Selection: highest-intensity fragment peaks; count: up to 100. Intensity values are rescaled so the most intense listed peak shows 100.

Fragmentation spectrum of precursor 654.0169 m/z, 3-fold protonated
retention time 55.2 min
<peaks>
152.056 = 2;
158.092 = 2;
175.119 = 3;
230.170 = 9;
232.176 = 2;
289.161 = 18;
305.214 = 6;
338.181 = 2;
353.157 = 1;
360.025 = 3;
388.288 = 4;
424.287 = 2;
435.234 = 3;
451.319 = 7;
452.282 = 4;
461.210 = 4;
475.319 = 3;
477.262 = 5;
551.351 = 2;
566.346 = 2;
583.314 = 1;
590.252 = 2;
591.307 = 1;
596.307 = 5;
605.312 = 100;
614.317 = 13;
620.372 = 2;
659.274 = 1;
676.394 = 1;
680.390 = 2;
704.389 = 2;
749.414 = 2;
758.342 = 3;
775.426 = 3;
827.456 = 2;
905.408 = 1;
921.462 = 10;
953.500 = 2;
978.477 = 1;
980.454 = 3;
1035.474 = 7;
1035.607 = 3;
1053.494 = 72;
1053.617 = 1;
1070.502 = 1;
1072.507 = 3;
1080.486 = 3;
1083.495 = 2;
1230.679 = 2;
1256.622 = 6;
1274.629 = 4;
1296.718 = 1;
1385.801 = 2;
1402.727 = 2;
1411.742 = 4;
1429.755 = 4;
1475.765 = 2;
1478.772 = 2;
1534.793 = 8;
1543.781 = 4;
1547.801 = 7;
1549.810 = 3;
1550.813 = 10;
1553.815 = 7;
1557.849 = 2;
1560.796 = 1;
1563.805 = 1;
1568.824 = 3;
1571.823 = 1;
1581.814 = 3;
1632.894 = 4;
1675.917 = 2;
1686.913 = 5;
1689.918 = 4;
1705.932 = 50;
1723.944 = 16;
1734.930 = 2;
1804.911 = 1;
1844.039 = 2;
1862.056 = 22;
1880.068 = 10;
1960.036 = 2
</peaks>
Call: (tmtpro)-GDK(tmtpro)GS(ph)FNDK(tmtpro)
Certainty: 90%
Other candidates: none
PTMs: a TMTpro tag on the N-terminus, a TMTpro tag on K3, phosphorylation on S5 and a TMTpro tag on K9
Calculated monoisotopic mass: 1959.0284 Da
Error: +0.2 ppm
Matched intensity: 7%
Bonds covered: 5 of 8
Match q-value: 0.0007
Protein's organism: Mus musculus
Fragment annotation: 451.319 = y1; 305.214 = whole tag; 477.262 = b2; 1411.742 = b8-H3PO4; 1035.607 = b5-H3PO4; 566.346 = y2; 1960.036 = p; 827.456 = y4; 953.500 = y6-H3PO4; 680.390 = y3; 1385.801 = y7-H3PO4; 1296.718 = b7-H3PO4

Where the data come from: Sample species: Mus musculus. Sample conditions: material: chondrocytes; extract: phosphopeptide enriched (Fe-NTA); fraction: 01. Protease used: trypsin. The instrument in this experiment was Orbitrap Fusion Lumos.